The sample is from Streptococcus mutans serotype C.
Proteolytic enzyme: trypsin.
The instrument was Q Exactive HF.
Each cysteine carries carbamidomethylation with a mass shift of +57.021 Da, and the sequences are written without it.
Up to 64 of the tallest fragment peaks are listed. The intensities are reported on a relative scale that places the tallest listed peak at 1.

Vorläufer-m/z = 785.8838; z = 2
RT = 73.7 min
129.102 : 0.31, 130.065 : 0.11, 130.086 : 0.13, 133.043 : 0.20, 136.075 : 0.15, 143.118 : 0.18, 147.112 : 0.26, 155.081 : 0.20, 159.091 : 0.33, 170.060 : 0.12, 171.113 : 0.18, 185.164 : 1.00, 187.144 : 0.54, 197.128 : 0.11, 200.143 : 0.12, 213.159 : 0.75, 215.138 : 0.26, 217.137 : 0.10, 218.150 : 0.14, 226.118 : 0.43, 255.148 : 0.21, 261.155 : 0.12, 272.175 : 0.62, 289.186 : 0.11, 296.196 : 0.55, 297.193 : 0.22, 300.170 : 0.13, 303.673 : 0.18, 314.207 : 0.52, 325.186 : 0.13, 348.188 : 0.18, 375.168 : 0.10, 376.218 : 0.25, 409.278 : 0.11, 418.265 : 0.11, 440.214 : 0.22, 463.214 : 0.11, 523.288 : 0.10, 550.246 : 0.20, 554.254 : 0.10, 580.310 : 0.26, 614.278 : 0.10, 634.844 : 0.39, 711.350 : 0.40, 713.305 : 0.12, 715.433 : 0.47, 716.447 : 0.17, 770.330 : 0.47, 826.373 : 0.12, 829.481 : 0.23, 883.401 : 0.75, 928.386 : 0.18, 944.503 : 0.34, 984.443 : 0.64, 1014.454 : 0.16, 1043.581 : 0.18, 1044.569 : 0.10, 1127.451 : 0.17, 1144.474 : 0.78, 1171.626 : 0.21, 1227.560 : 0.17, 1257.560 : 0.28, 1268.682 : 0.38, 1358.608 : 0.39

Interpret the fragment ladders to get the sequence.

The precursor sits at m/z 785.8838 with charge 2+, so the neutral mass is 1569.753 Da.

Here is the y series, read from the C-terminus and starting from water plus a proton (19.018):
y1 147.112: +128.094 = K
y2 218.150: +71.038 = A
y3 289.186: +71.036 = A
y4 376.218: +87.032 = S
y5 523.288: +147.070 = F
y6 580.310: +57.022 = G
y7 711.350: +131.040 = M
y8 826.373: +115.023 = D
y9 883.401: +57.028 = G
y10 984.443: +101.042 = T
y11 1144.474: +160.031 = C(+57.02)
y12 1257.560: +113.086 = L/I
y13 1358.608: +101.048 = T
The gap from the last y ion to the whole peptide (MH+) is 212.15, which corresponds to maybe L/I + V; order not shown

In the b series, reading runs from the N-terminus and begins at a proton (1.007):
b2 213.159: +212.152 = maybe L/I + V; order not shown
b3 314.207: +101.048 = T

Combined: [212.152 Da]TLCTGDMGFSAAK. These steps give only the mass of each gap. L stands for leucine or isoleucine, which have the same mass.

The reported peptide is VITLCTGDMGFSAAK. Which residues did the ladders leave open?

The gap of 212.152 is VI, calculated 212.152.
Total: 1569.753 Da calculated, 1569.753 Da from the precursor.

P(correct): 99%
Ion assignments: 129.10 -> y1-H2O; 130.09 -> y1-NH3; 133.04 -> C(cam) immonium; 147.11 -> y1; 185.16 -> a2; 187.14 -> IT-CO internal; 197.13 -> IT-H2O internal; 213.16 -> b2; 215.14 -> IT internal; 218.15 -> y2; 289.19 -> y3; 296.20 -> b3-H2O; 314.21 -> b3; 375.17 -> TLC internal; 376.22 -> y4; 409.28 -> b4-H2O; 523.29 -> y5; 580.31 -> y6; 711.35 -> y7; 826.37 -> y8; 883.40 -> y9; 984.44 -> y10; 1127.45 -> y11-NH3; 1144.47 -> y11; 1257.56 -> y12; 1358.61 -> y13